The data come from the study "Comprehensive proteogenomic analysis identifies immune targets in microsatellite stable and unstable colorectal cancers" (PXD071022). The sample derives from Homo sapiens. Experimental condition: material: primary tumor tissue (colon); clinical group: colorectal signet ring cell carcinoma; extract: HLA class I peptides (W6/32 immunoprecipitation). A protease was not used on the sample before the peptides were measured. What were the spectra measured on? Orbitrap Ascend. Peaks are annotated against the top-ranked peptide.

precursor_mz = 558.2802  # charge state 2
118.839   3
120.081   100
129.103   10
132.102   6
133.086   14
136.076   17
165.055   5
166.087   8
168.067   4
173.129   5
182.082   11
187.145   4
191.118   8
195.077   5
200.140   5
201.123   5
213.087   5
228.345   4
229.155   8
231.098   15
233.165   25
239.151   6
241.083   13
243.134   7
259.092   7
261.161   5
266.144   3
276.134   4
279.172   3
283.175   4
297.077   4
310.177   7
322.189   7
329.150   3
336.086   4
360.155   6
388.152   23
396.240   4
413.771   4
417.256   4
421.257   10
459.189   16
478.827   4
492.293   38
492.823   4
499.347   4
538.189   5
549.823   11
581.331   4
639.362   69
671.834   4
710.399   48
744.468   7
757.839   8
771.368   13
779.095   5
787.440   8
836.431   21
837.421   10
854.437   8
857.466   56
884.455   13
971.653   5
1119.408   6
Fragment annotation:
- 120.081: immonium F
- 166.087: y1
- 231.098: a2
- 241.083: b2-H2O
- 259.092: b2
- 322.189: y2
- 388.152: b3-H2O
- 421.257: y3
- 459.189: b4-H2O
- 492.293: y4
- 639.362: y5
- 710.399: y6
- 857.466: y7
Interpretation: EEFAFAVRF
Posterior probability: 99%
Modified residues: none
Share of listed intensity explained: 54%
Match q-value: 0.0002
Source protein: Sesquipedalian-1 (PHETA1, Q8N4B1)
Taxon: Homo sapiens
Stretches of unproven order: none